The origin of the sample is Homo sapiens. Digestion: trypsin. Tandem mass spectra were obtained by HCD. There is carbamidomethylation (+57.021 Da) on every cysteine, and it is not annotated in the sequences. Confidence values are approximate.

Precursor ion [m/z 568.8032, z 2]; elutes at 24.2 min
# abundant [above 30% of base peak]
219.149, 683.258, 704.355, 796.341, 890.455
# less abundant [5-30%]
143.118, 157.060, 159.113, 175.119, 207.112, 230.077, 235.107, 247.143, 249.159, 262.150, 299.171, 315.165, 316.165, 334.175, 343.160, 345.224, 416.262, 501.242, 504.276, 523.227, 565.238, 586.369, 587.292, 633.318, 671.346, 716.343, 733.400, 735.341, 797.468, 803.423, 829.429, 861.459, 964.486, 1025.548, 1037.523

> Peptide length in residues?
10 residues long.

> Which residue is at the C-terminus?
Arginine, symbol R.

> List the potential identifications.
VFSVAELQ(deam)SR
Confidence: 99%
Other possibilities: none

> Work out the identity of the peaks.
{"890.46": "y8", "704.36": "y6", "219.15": "a2", "175.12": "y1", "633.32": "b6", "247.14": "b2", "803.42": "y7", "316.17": "b3-H2O", "504.28": "b5", "262.15": "y2", "1037.52": "y9", "334.18": "b3", "207.11": "int FS-CO", "235.11": "int FS"}